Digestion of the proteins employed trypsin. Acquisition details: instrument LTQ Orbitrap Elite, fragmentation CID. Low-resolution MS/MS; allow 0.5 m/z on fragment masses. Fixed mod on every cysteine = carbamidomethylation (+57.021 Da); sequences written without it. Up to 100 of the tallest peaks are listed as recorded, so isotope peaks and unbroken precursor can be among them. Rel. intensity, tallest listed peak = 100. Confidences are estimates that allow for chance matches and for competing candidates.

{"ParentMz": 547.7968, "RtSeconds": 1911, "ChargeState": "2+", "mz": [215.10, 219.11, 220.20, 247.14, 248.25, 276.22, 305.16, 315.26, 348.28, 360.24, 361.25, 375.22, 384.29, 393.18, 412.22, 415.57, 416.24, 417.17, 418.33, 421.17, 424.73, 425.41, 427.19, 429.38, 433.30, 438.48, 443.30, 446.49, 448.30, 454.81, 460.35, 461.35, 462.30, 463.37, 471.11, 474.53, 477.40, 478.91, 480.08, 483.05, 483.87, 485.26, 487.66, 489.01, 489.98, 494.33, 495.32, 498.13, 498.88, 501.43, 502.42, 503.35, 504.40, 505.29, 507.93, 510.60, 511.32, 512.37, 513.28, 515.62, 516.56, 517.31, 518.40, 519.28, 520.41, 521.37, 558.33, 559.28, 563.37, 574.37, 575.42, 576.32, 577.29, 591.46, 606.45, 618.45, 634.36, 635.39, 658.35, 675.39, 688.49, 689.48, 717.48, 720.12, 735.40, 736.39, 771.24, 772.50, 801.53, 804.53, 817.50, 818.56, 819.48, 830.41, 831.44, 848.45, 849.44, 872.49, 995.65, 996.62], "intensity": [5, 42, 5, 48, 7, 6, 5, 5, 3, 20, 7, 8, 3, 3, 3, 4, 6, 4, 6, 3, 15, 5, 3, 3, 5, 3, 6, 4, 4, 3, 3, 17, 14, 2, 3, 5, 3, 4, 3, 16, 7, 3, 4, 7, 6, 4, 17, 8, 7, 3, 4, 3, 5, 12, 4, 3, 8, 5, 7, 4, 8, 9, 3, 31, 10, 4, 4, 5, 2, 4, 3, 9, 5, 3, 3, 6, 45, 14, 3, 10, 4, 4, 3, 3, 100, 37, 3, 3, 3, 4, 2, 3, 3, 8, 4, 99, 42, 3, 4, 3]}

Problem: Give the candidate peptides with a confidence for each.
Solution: VFITDGSVTR (confidence 99%)

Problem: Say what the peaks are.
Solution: 276.22 -> y2+, 375.22 -> y3+, 462.30 -> y4+, 519.28 -> y5+, 634.36 -> y6+, 735.40 -> y7+, 848.45 -> y8+, 424.73 -> y8++, 498.13 -> y9++, 247.14 -> b2+, 360.24 -> b3+, 461.35 -> b4+, 576.32 -> b5+, 830.41 -> y8-H2O+, 443.30 -> b4-H2O+, 558.33 -> b5-H2O+, 219.11 -> a2+, 433.30 -> a4+, 361.25 -> b3+ isotope, 463.37 -> y4+ isotope, 520.41 -> y5+ isotope, 635.39 -> y6+ isotope, 736.39 -> y7+ isotope, 849.44 -> y8+ isotope

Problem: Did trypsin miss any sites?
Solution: None were missed.

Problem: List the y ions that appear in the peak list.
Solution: y2, y3, y4, y5, y6, y7, y8 and y9.